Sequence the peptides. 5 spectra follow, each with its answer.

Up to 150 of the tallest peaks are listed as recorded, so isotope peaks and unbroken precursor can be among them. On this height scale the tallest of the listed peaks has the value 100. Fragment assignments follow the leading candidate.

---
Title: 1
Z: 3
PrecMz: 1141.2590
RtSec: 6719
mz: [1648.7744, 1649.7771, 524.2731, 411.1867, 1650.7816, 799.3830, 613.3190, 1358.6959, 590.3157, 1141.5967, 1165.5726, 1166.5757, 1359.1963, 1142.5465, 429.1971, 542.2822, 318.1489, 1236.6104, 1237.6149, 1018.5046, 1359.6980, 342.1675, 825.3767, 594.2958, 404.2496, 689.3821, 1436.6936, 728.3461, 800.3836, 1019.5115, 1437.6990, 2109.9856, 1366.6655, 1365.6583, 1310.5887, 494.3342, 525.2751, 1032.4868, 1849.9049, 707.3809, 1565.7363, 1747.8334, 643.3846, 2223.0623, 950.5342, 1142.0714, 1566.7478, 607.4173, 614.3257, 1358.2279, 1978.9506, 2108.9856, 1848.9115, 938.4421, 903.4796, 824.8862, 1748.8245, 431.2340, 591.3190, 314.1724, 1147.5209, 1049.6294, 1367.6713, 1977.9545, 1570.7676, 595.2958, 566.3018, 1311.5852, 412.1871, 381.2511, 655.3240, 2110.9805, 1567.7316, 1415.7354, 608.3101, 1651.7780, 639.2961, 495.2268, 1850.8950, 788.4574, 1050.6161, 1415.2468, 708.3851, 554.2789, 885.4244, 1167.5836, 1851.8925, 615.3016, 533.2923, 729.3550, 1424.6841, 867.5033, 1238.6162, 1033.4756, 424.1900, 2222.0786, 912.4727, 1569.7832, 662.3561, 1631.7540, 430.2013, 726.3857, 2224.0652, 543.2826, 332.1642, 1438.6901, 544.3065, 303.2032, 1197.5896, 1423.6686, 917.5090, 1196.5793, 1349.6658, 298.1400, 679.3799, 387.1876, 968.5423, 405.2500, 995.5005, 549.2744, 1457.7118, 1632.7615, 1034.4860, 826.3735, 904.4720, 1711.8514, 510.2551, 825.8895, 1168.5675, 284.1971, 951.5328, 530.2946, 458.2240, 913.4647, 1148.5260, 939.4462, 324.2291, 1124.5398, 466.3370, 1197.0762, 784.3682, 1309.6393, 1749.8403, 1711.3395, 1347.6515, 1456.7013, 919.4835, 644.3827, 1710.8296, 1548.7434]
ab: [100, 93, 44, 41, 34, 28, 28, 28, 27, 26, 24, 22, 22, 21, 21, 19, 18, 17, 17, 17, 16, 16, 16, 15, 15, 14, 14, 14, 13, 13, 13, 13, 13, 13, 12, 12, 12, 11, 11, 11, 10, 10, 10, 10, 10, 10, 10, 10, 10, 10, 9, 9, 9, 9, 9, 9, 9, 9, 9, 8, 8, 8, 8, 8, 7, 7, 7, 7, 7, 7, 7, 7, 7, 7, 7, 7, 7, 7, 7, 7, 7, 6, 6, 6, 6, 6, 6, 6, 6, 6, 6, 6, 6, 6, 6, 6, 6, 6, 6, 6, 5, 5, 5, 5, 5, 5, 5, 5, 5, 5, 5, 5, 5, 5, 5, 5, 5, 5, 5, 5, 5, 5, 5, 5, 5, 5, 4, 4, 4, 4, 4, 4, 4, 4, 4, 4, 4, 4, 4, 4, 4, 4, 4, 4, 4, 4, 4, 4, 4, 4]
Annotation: 284.1971 [int LIG]; 318.1489 [b3]; 324.2291 [int LPL]; 332.1642 [int AM[Oxidation]L]; 381.2511 [int PLIG]; 424.1900 [int M[Oxidation]LY]; 431.2340 [b4]; 494.3342 [int PLIGI]; 495.2268 [int AM[Oxidation]LY]; 530.2946 [b5-CH4SO]; 554.2789 [y4]; 566.3018 [a5]; 594.2958 [b5]; 595.2958 [b5 iso1]; 607.4173 [int PLIGII]; 643.3846 [b6-CH4SO]; 644.3827 [b6-CH4SO iso1]; 655.3240 [y5]; 689.3821 [b6-H2O]; 707.3809 [b6]; 708.3851 [b6 iso1]; 784.3682 [y6]; 824.8862 [y13++]; 885.4244 [y7]; 917.5090 [b8]; 1032.4868 [y8]; 1147.5209 [y9]; 1148.5260 [y9 iso1]; 1196.5793 [y20++]; 1197.0762 [y20++ iso1]; 1310.5887 [y10]; 1311.5852 [y10 iso1]; 1349.6658 [y23-NH3++]; 1423.6686 [y11]; 1424.6841 [y11 iso1]; 1631.7540 [y13-NH3]; 1632.7615 [y13-NH3 iso1]; 1648.7744 [y13]; 1649.7771 [y13 iso1]; 1650.7816 [y13 iso2]; 1651.7780 [y13 iso3]; 1747.8334 [y14]; 1748.8245 [y14 iso1]; 1749.8403 [y14 iso2]; 1848.9115 [y15]; 1849.9049 [y15 iso1]; 1850.8950 [y15 iso2]; 1851.8925 [y15 iso3]; 1977.9545 [y16]; 1978.9506 [y16 iso1]; 2108.9856 [y17]; 2109.9856 [y17 iso1]; 2110.9805 [y17 iso2]; 2222.0786 [y18]
Leading candidate: VAM[Oxidation]LYLPLIGIIMETVPQLYDFTETHNQR (0.99)

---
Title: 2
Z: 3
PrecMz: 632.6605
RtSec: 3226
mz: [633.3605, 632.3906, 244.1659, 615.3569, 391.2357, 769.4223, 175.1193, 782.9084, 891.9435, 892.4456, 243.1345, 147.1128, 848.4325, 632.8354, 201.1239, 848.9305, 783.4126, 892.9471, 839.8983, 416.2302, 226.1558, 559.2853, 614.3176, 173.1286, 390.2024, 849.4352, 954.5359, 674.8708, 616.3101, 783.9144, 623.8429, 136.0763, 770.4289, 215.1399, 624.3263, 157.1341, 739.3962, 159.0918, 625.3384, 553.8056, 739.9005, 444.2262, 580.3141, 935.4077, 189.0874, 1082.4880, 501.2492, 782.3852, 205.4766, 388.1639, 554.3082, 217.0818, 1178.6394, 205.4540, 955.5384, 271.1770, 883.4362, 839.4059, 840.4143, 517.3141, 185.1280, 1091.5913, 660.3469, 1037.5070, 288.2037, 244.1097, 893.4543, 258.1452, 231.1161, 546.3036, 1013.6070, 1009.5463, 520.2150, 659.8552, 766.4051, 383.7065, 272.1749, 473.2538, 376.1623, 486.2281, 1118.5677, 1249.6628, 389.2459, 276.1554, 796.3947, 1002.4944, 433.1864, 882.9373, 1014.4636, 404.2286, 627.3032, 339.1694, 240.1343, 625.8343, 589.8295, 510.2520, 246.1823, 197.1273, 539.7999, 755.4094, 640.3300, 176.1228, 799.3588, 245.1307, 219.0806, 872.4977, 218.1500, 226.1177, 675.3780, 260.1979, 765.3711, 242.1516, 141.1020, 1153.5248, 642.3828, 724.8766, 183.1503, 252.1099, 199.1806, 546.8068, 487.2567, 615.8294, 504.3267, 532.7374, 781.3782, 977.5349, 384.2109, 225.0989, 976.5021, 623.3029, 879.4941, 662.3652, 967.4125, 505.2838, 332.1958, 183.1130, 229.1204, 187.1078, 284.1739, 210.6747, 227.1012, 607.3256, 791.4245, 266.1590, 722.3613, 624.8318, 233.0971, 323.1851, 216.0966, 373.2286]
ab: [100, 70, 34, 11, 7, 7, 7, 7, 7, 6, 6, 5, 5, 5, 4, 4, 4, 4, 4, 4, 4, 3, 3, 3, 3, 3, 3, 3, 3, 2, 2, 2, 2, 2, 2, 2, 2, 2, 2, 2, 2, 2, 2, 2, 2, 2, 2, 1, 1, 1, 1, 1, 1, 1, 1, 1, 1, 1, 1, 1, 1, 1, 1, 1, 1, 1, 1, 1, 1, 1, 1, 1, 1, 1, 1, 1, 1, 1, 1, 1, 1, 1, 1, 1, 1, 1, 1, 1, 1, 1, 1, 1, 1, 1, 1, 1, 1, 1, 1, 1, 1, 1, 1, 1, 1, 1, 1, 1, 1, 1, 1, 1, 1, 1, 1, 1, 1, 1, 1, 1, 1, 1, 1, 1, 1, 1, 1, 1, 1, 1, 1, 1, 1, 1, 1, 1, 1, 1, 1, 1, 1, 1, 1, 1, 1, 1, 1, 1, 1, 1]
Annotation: 173.1286 [a2]; 175.1193 [y1]; 176.1228 [y1 iso1]; 183.1130 [b2-H2O]; 201.1239 [b2]; 240.1343 [int VAS-H2O]; 258.1452 [int VAS]; 323.1851 [int HGK]; 444.2262 [y4-H2O]; 546.3036 [y10++]; 546.8068 [y10++ iso1]; 559.2853 [y5]; 625.3384 [y12++]; 625.8343 [y12++ iso1]; 660.3469 [b13-H2O++]; 674.8708 [y13++]; 675.3780 [y13++ iso1]; 739.3962 [y14++]; 739.9005 [y14++ iso1]; 769.4223 [y7]; 770.4289 [y7 iso1]; 782.9084 [y15++]; 783.4126 [y15++ iso1]; 783.9144 [y15++ iso2]; 848.4325 [y16++]; 848.9305 [y16++ iso1]; 849.4352 [y16++ iso2]; 882.9373 [y17-H2O++]; 883.4362 [y17-NH3++]; 891.9435 [y17++]; 892.4456 [y17++ iso1]; 892.9471 [y17++ iso2]; 893.4543 [y17++ iso3]; 954.5359 [y9]; 955.5384 [y9 iso1]; 1091.5913 [y10]; 1178.6394 [y11]; 1249.6628 [y12]
Leading candidate: ISMSEVASHGKPLPSAER (0.99)

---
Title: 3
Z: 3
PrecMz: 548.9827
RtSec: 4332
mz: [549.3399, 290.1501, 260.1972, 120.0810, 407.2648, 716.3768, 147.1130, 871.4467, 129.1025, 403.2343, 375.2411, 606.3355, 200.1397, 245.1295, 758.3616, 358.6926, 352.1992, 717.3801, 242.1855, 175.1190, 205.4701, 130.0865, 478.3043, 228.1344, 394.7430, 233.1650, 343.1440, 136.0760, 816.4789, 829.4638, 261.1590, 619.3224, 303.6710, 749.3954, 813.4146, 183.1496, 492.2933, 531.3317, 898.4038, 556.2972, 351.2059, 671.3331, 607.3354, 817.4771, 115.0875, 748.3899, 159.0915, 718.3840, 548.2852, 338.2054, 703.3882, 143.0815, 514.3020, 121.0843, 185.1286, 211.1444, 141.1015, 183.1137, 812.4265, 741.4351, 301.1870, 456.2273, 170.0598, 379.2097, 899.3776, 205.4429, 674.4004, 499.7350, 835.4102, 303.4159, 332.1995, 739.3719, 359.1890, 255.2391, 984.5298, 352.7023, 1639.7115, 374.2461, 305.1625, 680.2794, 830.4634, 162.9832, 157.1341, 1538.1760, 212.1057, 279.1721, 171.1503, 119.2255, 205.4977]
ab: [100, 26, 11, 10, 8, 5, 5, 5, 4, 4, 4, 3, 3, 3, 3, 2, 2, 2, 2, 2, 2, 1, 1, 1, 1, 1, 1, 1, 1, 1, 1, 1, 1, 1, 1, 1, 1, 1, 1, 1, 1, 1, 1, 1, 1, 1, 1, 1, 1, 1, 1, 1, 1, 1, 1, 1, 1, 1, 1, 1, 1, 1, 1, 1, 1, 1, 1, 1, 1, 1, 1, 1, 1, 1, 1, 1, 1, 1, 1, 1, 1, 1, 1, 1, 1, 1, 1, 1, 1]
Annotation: 129.1025 [y1-H2O]; 130.0865 [y1-NH3]; 147.1130 [y1]; 261.1590 [y2]; 303.6710 [b5++]; 352.1992 [b6++]; 352.7023 [b6++ iso1]; 358.6926 [y6++]; 374.2461 [y3]; 379.2097 [b3]; 492.2933 [b4]; 606.3355 [b5]; 607.3354 [b5 iso1]; 619.3224 [y5]; 703.3882 [b6]; 716.3768 [y6]; 717.3801 [y6 iso1]; 718.3840 [y6 iso2]; 812.4265 [y7-NH3]; 816.4789 [b7]; 817.4771 [b7 iso1]; 829.4638 [y7]; 830.4634 [y7 iso1]
Leading candidate: LQHINPLLPAC[Propionamide]LNK (0.99)

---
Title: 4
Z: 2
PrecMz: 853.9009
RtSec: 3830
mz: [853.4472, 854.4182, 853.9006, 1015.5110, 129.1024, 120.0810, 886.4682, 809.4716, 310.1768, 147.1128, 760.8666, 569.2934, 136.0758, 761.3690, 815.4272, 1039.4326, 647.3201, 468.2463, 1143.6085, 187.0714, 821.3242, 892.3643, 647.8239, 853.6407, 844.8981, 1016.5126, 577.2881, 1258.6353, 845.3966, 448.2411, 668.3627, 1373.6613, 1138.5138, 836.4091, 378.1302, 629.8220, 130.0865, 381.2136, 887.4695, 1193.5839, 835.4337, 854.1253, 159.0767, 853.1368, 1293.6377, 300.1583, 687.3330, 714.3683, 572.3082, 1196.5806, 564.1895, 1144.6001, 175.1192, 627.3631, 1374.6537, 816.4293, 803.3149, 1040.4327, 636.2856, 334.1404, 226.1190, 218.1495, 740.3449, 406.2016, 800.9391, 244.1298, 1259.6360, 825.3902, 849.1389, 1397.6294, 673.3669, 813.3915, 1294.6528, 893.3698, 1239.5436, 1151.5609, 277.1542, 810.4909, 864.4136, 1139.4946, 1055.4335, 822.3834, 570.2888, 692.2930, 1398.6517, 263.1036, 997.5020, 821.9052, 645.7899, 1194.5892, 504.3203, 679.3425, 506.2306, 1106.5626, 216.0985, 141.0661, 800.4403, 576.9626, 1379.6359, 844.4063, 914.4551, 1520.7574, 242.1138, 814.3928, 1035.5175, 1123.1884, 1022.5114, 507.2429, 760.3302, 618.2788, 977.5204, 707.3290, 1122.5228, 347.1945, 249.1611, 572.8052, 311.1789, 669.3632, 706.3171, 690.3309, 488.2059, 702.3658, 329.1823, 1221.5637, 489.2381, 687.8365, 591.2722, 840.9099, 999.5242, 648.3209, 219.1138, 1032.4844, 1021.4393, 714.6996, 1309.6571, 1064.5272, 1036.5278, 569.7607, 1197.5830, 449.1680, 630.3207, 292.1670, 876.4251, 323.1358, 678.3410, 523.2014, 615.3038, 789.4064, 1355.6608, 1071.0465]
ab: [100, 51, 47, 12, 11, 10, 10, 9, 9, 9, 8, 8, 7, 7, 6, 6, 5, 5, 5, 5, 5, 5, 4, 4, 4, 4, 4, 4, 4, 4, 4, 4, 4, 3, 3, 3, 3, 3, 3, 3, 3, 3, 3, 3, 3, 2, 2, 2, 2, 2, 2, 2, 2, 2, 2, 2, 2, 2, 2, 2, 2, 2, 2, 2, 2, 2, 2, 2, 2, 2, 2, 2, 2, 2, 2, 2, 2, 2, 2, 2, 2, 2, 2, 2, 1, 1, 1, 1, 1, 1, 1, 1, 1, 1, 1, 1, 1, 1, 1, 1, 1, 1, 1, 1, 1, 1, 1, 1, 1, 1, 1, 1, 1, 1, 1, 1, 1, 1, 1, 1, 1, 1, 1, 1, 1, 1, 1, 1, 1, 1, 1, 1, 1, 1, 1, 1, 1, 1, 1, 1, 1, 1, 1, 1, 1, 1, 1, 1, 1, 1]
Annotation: 120.0810 [imm. F]; 129.1024 [y1-H2O]; 130.0865 [y1-NH3]; 136.0758 [imm. Y]; 147.1128 [y1]; 159.0767 [a2]; 187.0714 [b2]; 219.1138 [int AF]; 244.1298 [int DK]; 263.1036 [int FD]; 292.1670 [y2-H2O]; 310.1768 [y2]; 311.1789 [y2 iso1]; 329.1823 [int KEA]; 334.1404 [b3]; 378.1302 [int FDD]; 381.2136 [y3]; 449.1680 [b4]; 468.2463 [y4]; 564.1895 [b5]; 569.2934 [y5]; 569.7607 [b10++]; 572.3082 [y10++]; 572.8052 [y10++ iso1]; 629.8220 [y11++]; 630.3207 [y11++ iso1]; 668.3627 [y6]; 669.3632 [y6 iso1]; 687.3330 [y12++]; 687.8365 [y12++ iso1]; 692.2930 [b6]; 760.8666 [y13++]; 761.3690 [y13++ iso1]; 803.3149 [b7-H2O]; 815.4272 [y7]; 816.4293 [y7 iso1]; 821.3242 [b7]; 825.3902 [y14++]; 844.8981 [precursor-H2O++]; 845.3966 [precursor-H2O++ iso1]; 853.9006 [precursor++]; 886.4682 [y8]; 887.4695 [y8 iso1]; 892.3643 [b8]; 893.3698 [b8 iso1]; 997.5020 [y9-H2O]; 1015.5110 [y9]; 1016.5126 [y9 iso1]; 1039.4326 [b9]; 1040.4327 [b9 iso1]; 1138.5138 [b10]; 1143.6085 [y10]; 1239.5436 [b11]; 1258.6353 [y11]; 1259.6360 [y11 iso1]; 1355.6608 [y12-H2O]; 1373.6613 [y12]; 1374.6537 [y12 iso1]; 1397.6294 [b13]
Leading candidate: GEFDDKEAFVTSAYK (0.99)

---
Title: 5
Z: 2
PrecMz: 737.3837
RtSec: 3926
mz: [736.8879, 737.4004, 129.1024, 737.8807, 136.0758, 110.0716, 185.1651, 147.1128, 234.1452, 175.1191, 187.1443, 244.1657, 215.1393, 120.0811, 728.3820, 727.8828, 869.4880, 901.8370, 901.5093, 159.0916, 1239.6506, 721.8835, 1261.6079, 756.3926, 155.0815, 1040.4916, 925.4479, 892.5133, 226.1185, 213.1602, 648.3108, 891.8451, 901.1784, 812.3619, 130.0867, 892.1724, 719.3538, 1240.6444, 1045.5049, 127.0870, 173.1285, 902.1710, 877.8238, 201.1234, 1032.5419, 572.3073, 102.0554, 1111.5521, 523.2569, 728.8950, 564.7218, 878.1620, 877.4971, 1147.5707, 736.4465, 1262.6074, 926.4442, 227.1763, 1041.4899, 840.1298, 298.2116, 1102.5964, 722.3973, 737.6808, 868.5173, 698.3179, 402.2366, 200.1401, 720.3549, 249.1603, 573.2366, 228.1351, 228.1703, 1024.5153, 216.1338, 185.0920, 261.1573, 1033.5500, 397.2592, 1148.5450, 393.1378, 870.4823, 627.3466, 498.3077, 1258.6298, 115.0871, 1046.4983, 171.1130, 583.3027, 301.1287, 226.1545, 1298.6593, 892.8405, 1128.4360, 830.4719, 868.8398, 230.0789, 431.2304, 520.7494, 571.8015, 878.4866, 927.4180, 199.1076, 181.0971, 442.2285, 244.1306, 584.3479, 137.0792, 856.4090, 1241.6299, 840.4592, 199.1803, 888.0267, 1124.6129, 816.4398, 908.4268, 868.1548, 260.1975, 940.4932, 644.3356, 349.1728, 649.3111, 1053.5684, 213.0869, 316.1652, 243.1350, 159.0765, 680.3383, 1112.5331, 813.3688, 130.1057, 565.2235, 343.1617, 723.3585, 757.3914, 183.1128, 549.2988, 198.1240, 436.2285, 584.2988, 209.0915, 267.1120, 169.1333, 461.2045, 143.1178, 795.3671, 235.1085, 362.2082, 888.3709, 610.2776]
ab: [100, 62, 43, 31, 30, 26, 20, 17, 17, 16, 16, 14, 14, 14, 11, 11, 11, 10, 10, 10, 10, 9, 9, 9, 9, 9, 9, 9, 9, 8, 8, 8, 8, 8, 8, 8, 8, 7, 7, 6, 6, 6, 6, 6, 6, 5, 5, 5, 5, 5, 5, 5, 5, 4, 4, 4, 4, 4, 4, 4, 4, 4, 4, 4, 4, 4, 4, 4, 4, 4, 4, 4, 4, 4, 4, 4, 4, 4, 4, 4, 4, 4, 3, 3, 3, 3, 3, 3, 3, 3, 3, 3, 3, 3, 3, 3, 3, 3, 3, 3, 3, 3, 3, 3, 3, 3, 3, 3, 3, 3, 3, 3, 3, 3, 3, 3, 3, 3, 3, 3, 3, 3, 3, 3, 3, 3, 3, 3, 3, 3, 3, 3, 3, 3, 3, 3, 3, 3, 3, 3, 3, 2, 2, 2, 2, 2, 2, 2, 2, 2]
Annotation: 102.0554 [imm. E]; 110.0716 [imm. H]; 129.1024 [y1-H2O]; 130.0867 [y1-NH3]; 130.1057 [y1-H2O iso1]; 136.0758 [imm. Y]; 137.0792 [imm. Y iso1]; 147.1128 [y1]; 185.1651 [a2]; 213.1602 [b2]; 260.1975 [y2]; 343.1617 [int LND]; 397.2592 [y3]; 442.2285 [b4]; 498.3077 [y4]; 627.3466 [y5]; 728.3820 [precursor-H2O++]; 756.3926 [y6]; 757.3914 [y6 iso1]; 869.4880 [y7]; 1032.5419 [y8]; 1033.5500 [y8 iso1]; 1147.5707 [y9]; 1261.6079 [y10]; 1262.6074 [y10 iso1]
Leading candidate: VLNDYLEETHLK (0.99)

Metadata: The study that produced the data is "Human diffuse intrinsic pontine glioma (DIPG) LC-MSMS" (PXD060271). Sample: Homo sapiens. The peptides result from digestion with trypsin. The mass spectrometer used was Q Exactive HF, with HCD as the fragmentation method.